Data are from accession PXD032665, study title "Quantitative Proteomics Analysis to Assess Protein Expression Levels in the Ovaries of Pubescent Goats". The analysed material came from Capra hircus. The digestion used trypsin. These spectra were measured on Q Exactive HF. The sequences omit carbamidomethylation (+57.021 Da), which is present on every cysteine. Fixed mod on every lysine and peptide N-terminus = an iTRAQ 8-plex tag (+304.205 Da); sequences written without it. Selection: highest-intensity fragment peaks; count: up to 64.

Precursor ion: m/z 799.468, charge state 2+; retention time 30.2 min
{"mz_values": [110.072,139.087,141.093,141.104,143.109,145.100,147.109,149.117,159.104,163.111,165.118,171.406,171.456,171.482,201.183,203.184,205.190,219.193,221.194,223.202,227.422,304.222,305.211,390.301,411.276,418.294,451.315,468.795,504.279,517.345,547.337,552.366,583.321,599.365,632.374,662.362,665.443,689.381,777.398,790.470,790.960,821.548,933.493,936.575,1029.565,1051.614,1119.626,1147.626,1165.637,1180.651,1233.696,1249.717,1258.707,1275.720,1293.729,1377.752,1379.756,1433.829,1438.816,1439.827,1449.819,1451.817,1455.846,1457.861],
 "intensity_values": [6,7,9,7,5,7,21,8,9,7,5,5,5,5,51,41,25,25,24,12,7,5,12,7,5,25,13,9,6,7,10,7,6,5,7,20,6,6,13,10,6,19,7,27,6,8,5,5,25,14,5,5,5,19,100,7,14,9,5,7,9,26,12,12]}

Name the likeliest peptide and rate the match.
LEDDRLTK
Confidence in the match: 0.99

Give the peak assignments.
451.315 is y1, 552.366 is y2, 665.443 is y3, 821.548 is y4, 411.276 is y4++, 936.575 is y5, 468.795 is y5++, 1051.614 is y6, 1180.651 is y7, 418.294 is b1, 547.337 is b2, 662.362 is b3, 777.398 is b4, 933.493 is b5, 1147.626 is b7, 1029.565 is b6-NH3, 390.301 is a1, 1119.626 is a7, 790.470 is precursor-H2O++, 790.960 is precursor-NH3++, 305.211 is cleaved tag

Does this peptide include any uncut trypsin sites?
The missed-cleavage count is 1, with no cut after R5.

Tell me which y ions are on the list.
y1, y2, y3, y4, y5, y6 and y7.